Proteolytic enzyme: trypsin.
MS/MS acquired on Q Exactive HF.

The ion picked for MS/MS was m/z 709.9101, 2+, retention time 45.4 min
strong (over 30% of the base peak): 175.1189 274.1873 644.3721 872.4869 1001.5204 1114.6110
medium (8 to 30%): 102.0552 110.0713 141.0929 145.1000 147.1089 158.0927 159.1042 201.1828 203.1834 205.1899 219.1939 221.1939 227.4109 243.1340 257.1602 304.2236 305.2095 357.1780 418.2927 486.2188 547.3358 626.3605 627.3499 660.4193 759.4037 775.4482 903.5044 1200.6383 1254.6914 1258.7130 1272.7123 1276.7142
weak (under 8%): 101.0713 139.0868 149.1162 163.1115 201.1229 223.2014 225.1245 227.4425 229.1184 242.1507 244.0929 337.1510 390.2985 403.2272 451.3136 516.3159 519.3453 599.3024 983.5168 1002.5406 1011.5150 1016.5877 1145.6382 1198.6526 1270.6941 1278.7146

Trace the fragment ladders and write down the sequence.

Converting the precursor at m/z 709.9101 (2+) to neutral mass gives 1417.806 Da.

In the y series, reading runs from the C-terminus and begins at water plus a proton (19.018):
y1 175.1189: +156.1011 = R
y2 274.1873: +99.0684 = V
y3 403.2272: +129.0399 = E
y4 516.3159: +113.0887 = L/I
y5 644.3721: +128.0562 = Q
y6 759.4037: +115.0316 = D
y7 872.4869: +113.0832 = L/I
y8 1001.5204: +129.0335 = E
Taking the last y ion from MH+ leaves 417.29 = L/I with the terminal +304.21

b series, N-terminal residue first, counted from a proton (1.007):
b1 418.2927: +417.2854 = L/I with the terminal +304.21
b2 547.3358: +129.0431 = E
b3 660.4193: +113.0835 = L/I
b4 775.4482: +115.0289 = D
b5 903.5044: +128.0562 = Q
b6 1016.5877: +113.0833 = L/I
b7 1145.6382: +129.0505 = E
From the final b ion to the whole peptide (MH+ minus water): 255.16 = a gap that may be R + V (this step gives no order)

Result: [+304.2054]-LELDQLEVR, 1417.808 Da (calculated). The ladders do not distinguish L from I.

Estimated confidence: 0.99
Ions assigned: y1+ 175.1189 | y2+ 274.1873 | y3+ 403.2272 | y4+ 516.3159 | y5+ 644.3721 | y6+ 759.4037 | y7+ 872.4869 | y8+ 1001.5204 | b1+ 418.2927 | b2+ 547.3358 | b3+ 660.4193 | b4+ 775.4482 | b5+ 903.5044 | b6+ 1016.5877 | b7+ 1145.6382 | y1-NH3+ 158.0927 | y2-NH3+ 257.1602 | y5-H2O+ 626.3605 | y5-NH3+ 627.3499 | y8-H2O+ 983.5168 | a1+ 390.2985 | a2+ 519.3453 | int. LD-CO 201.1229 | int. EL-H2O 225.1245 | int. LD 229.1184 | int. QL 242.1507 | int. EL 243.1340 | int. DQ 244.0929 | int. LDQ 357.1780 | int. ELDQ 486.2188 | imm Q 101.0713 | imm E 102.0552 | intact tag 305.2095